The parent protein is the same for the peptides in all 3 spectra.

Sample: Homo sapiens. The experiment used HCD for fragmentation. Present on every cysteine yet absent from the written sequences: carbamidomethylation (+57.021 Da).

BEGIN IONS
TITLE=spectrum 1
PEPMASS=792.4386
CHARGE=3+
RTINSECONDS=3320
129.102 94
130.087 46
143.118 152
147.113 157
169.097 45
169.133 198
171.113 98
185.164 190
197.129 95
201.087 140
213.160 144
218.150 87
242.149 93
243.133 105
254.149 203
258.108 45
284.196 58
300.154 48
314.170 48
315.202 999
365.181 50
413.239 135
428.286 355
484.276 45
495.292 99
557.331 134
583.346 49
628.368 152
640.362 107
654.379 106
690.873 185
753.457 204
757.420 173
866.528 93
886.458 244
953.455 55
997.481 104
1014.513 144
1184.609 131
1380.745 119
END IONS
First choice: VLAEVAGILEPVGLQEEAELPAK
Confidence in the match: secure, 99%
Alternatives: none close
Ion assignments:
y3	315.20
y4	428.29
y8	886.46
b8	753.46
int. PVG	254.15
int. PV-CO	169.13
a2	185.16
y13^2	690.87
y7	757.42
y1	147.11
y6	628.37
int. VA-CO	143.12
b2	213.16
y9	1014.51
int. AE	201.09
b4	413.24
y5	557.33
y11	1184.61
y13	1380.75
b7	640.36
int. LE	243.13
y9-NH3	997.48
int. PVGLQ	495.29
int. VA	171.11
int. PV	197.13
y1-H2O	129.10
b9	866.53
int. LQ	242.15
y2	218.15
b3	284.20
b6	583.35
int. LAE	314.17
int. AEV	300.15
y1-NH3	130.09
int. QE	258.11
int. PA	169.10

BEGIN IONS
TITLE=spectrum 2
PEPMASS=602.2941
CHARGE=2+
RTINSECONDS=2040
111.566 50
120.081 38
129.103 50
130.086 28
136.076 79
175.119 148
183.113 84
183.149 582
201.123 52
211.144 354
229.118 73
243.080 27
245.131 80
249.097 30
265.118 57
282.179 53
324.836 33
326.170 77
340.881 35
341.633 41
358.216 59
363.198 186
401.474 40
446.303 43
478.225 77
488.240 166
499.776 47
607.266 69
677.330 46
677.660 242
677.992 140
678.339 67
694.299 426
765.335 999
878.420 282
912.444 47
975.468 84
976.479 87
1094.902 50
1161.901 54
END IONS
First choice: LDPLASEDTSR
Confidence in the match: secure, 99%
Alternatives: none close
Ion assignments:
y7	765.34
int. PL-CO	183.15
y6	694.30
int. PL	211.14
y8	878.42
y3	363.20
y9^2	488.24
y1	175.12
y9+i	976.48
y9	975.47
b3	326.17
y4	478.23
b2	229.12
y5	607.27
int. PLA	282.18
a2	201.12

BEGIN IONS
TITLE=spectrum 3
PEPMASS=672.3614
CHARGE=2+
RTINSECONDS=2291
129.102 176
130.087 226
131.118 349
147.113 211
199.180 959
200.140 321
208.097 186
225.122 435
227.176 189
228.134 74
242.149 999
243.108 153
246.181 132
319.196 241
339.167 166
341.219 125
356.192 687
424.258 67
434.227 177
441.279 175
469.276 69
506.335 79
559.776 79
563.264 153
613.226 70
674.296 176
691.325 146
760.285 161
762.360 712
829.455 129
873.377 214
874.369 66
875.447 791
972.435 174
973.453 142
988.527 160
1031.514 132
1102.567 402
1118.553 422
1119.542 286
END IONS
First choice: LQNILAQEDTAK
Confidence in the match: secure, 99%
Alternatives: none close
Ion assignments:
b2	242.15
int. IL-CO	199.18
y8	875.45
y7	762.36
b3	356.19
b2-NH3	225.12
y10	1102.57
y2-H2O	200.14
y3	319.20
y1-NH3	130.09
y1	147.11
int. IL	227.18
y4	434.23
y1-H2O	129.10
y6-NH3	674.30
a4	441.28
b3-NH3	339.17
y9	988.53
int. QN	243.11
y5	563.26
y6	691.33
int. NIL	341.22
int. NI	228.13
b4	469.28

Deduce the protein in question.
Outer kinetochore KNL1 complex subunit ZWINT (ZWINT, O95229).

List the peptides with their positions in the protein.
VLAEVAGILEPVGLQEEAELPAK (15-37), LQNILAQEDTAK (63-74), LDPLASEDTSR (76-86).

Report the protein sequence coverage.
46 of its 277 residues (17%).